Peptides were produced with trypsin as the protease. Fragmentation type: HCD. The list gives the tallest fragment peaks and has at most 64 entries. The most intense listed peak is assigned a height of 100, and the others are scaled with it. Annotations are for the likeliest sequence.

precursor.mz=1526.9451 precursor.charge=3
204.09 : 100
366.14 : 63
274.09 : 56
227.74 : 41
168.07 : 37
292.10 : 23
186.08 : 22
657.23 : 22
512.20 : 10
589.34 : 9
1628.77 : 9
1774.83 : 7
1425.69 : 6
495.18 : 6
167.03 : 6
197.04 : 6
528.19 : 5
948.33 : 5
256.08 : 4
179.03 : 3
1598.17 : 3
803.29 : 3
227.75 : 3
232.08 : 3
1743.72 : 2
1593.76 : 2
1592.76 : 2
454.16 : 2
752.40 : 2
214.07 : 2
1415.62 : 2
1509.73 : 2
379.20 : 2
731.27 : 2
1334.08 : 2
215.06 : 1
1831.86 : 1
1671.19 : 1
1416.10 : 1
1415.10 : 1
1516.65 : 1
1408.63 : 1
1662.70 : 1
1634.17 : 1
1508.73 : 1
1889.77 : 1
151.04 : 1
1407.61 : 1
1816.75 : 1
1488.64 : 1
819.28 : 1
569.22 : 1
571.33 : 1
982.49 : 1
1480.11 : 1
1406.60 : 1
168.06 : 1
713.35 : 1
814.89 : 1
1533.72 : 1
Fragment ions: 168.07 [HexNAc-2H2O]; 186.08 [HexNAc-H2O]; 204.09 [HexNAc]; 274.09 [NeuAc-H2O]; 292.10 [NeuAc]; 366.14 [HexHexNAc]; 379.20 [y3]; 512.20 [HexHexNAcFuc]; 528.19 [Hex2HexNAc]; 571.33 [y5-H2O]; 589.34 [y5]; 657.23 [HexHexNAcNeuAc]; 713.35 [Y0(2+)]; 752.40 [y6]; 814.89 [Y1(2+)]; 982.49 [y8]; 1425.69 [Y0]; 1628.77 [Y1]; 1774.83 [Y1+Fuc]; 1831.86 [Y2]
Top candidate: NESLETYPLTMK, glycosylated (about 3153 Da of glycan, composition uncertain) (probable, 90%)
Neutral mass: 4577.813 Da